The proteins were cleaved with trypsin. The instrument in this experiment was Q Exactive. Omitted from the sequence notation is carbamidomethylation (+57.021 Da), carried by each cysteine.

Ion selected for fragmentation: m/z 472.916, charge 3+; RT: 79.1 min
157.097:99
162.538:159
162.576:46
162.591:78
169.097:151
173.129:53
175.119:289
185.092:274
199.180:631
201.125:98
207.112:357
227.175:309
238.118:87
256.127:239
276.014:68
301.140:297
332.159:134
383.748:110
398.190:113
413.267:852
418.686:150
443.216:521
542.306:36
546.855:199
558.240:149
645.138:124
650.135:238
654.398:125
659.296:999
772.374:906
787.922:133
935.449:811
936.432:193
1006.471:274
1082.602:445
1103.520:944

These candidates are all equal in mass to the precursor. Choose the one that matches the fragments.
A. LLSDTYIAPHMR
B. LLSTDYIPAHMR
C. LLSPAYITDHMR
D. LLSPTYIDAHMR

It's C: LLSPAYITDHMR. Match counts for b and y ions: 4 for A, 4 for B, 9 for C and 5 for D.

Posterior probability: 99%
Annotated peaks: {"157.097": "int(SP-CO)", "169.097": "int(PA)", "175.119": "y(1)+", "185.092": "int(SP)", "199.180": "a(2)+", "227.175": "b(2)+", "238.118": "int(SPA-H2O)", "256.127": "int(SPA)", "332.159": "int(PAY)", "443.216": "y(3)+", "558.240": "y(4)+", "659.296": "y(5)+", "772.374": "y(6)+", "935.449": "y(7)+", "1006.471": "y(8)+", "1103.520": "y(9)+"}